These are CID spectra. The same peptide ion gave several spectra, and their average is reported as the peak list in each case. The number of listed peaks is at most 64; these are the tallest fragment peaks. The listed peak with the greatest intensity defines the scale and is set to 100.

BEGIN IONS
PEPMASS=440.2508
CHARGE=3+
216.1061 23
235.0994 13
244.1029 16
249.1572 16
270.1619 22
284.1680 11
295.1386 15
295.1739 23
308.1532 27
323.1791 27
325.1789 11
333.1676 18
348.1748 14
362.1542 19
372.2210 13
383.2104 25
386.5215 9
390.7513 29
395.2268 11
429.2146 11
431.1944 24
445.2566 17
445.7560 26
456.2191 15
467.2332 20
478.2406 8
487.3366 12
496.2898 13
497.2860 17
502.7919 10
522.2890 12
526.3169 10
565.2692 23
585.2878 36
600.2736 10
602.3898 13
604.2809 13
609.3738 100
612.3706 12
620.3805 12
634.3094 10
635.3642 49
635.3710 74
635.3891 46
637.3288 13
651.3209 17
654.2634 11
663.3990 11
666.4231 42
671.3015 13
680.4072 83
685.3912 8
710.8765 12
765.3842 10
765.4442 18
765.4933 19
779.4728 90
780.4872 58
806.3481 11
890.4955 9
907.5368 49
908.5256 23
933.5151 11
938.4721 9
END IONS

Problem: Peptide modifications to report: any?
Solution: Modifications to report: none.

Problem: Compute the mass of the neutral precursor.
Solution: The neutral mass is 1317.731 Da, from (m/z − 1.00728) × 3.

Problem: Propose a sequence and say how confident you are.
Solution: GWAPQVAILAHR, 99%

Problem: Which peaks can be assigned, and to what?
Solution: 216.1061: a2+, 244.1029: b2+, 325.1789: internal PQV, 383.2104: y3+, 445.7560: y8-NH3++, 496.2898: y4+, 502.7919: y9++, 609.3738: y5+, 680.4072: y6+, 779.4728: y7+, 780.4872: y7+ 13C, 890.4955: y8-NH3+, 907.5368: y8+, 908.5256: y8+ 13C

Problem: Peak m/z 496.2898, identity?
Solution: m/z 496.2898, ion y4+, the last 4 residues (LAHR), charge 1+.

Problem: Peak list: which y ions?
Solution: y3, y4, y5, y6, y7, y8 and y9.

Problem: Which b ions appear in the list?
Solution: b2.